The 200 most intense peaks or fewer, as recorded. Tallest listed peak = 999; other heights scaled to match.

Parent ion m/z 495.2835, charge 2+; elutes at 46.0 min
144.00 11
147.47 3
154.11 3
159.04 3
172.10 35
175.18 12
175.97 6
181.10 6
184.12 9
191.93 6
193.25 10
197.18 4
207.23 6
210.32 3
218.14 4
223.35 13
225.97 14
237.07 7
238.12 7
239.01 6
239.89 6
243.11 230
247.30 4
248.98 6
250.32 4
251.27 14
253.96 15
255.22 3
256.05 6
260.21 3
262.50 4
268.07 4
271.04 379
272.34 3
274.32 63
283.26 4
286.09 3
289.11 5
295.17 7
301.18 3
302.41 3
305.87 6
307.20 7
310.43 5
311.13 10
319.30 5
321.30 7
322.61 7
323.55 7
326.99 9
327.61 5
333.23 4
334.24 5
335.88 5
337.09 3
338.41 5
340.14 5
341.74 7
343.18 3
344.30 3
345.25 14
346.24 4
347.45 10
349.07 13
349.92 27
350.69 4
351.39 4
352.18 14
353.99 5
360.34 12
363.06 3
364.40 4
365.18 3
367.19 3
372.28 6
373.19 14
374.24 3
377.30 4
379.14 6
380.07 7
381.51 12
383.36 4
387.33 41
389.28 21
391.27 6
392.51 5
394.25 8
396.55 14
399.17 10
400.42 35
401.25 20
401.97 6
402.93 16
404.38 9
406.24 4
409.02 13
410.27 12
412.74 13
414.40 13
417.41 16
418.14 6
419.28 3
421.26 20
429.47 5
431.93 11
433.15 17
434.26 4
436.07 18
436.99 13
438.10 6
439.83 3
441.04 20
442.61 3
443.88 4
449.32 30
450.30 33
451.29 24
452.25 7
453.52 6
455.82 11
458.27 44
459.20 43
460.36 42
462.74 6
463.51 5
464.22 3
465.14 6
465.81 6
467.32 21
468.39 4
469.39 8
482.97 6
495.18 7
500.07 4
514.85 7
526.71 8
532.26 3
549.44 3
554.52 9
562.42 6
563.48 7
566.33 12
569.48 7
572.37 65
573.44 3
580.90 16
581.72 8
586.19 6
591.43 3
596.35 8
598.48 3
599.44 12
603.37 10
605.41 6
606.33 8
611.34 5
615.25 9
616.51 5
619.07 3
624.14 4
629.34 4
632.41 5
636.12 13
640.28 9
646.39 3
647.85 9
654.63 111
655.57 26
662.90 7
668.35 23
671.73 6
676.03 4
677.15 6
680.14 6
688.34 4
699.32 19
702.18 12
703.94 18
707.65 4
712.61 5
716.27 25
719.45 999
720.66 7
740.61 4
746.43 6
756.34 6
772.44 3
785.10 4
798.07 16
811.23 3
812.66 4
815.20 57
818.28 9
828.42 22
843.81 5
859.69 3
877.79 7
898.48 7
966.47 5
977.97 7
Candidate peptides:
1. [+57.0215]-NVFNALVR (prob. 80%)
Peak assignments: 719.45 is y6 | 271.04 is b2 | 243.11 is a2 | 572.37 is y5 | 274.32 is y2 | 458.27 is y4 | 387.33 is y3 | 172.10 is b1 | 400.42 is b3-H2O | 716.27 is b6 | 573.44 is y5 13C

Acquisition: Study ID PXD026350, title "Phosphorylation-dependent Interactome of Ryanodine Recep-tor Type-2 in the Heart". The origin of the sample is Mus musculus. Experimental condition: material: heart ventricle lysate. Protein cleavage by trypsin. Instrument: LTQ Orbitrap Discovery; fragmentation: CID. Low-resolution MS/MS; allow 0.5 m/z on fragment masses.